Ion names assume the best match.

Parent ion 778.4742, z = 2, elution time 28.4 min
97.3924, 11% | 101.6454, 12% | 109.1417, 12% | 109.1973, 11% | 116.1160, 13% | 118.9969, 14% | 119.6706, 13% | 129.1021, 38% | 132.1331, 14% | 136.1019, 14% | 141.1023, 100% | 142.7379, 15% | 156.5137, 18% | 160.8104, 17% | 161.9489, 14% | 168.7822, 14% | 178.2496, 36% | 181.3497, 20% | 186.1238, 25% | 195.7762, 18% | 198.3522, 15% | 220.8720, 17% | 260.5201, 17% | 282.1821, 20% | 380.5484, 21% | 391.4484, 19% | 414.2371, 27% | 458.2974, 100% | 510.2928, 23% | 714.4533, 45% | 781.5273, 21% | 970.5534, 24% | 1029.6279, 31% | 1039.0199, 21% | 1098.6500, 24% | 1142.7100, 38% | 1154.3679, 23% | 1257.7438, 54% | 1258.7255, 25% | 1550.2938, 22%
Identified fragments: y4 = 458.30, y7 = 714.45, y10 = 1029.63, y11 = 1142.71, y12 = 1257.74, b3 = 414.24, b9 = 970.55, b10 = 1098.65, y1-H2O = 129.10, b2-NH3 = 282.18, b4-NH3 = 510.29
Match: K[Carbamidomethyl]IDITTIGAKPTIK [85%]; alternatively other [15%]
Precursor mass error: -0.4 ppm | Share of listed intensity explained: 42% | Bond coverage: 6 of 13

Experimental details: This sample is of Prevotella intermedia ATCC 25611 = DSM 20706 origin. Experimental condition: strain: ATCC 25611. Cleaved with trypsin. What were the spectra measured on? Orbitrap Fusion Lumos.